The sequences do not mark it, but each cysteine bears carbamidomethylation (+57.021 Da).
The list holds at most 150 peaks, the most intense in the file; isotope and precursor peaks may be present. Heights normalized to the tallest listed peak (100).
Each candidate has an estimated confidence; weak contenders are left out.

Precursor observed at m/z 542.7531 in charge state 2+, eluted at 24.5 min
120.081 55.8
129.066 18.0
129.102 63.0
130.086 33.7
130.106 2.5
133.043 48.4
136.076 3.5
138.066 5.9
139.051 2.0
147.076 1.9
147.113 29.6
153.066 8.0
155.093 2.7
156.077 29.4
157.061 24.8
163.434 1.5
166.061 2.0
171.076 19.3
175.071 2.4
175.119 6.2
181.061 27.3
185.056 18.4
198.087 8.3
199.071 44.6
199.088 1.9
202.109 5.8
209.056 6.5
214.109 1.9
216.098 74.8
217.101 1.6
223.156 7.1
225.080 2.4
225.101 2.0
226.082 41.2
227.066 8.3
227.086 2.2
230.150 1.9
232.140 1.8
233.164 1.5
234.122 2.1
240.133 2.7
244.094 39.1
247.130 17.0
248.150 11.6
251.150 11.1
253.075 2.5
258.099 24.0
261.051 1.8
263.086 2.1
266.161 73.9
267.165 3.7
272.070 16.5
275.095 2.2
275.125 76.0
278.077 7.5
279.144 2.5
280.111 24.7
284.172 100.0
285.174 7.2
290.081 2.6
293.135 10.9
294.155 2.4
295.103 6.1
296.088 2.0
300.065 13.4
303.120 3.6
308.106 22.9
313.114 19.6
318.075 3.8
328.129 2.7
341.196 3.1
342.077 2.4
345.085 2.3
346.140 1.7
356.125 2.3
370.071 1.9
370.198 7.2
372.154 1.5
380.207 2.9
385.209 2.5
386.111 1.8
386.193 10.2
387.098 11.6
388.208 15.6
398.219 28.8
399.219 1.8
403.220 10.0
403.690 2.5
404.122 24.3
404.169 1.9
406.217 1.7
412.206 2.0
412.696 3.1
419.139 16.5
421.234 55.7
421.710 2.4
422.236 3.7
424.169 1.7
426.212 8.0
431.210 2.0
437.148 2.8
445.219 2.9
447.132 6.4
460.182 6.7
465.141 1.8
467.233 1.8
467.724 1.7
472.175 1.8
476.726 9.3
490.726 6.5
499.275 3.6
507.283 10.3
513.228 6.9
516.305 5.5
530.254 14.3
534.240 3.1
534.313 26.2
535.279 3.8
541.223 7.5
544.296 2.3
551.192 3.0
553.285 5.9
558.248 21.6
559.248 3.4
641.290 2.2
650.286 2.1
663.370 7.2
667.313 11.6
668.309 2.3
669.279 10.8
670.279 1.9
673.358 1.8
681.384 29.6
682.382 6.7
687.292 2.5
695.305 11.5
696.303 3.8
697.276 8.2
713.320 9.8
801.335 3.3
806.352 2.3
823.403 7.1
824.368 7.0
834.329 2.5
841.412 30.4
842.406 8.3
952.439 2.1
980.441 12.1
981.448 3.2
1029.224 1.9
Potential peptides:
#1 NECFLHHK	secure
Mods: only the fixed ones
Share of listed intensity explained: 53%
Measured neutral mass: 1083.492 Da
Residues the ladder does not order: N1-E2
Peak annotations: 284.172 y2 | 216.098 a2 | 266.161 y2-H2O | 129.102 y1-H2O | 120.081 F immonium | 421.234 y3 | 133.043 C(cam) immonium | 226.082 b2-H2O | 244.094 b2 | 130.086 y1-NH3 | 841.412 y6 | 681.384 y5 | 147.113 y1 | 398.219 internal FLH | 534.313 y4 | 404.122 b3 | 558.248 internal CFLH | 419.139 internal ECF-H2O | 388.208 internal LHH | 387.098 b3-NH3 | 403.220 y3-H2O | 476.726 y7-H2O^2+ | 227.066 b2-NH3 | 285.174 y2 isotope | 682.382 y5 isotope | 516.305 y4-H2O | 535.279 internal FLHH | 422.236 y3 isotope | 267.165 y2-H2O isotope | 559.248 internal CFLH isotope | 801.335 b6 | 341.196 y5^2+ | 412.696 y6-NH3^2+ | 534.240 precursor-NH3^2+ | 551.192 b4 | 437.148 internal ECF | 130.106 y1-H2O isotope | 227.086 b2-H2O isotope | 952.439 y7-H2O | 399.219 internal FLH isotope | 386.111 b3-H2O | 217.101 a2 isotope

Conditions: Peptides were generated by digestion with trypsin. The spectra come from Q Exactive, and fragmentation was by HCD.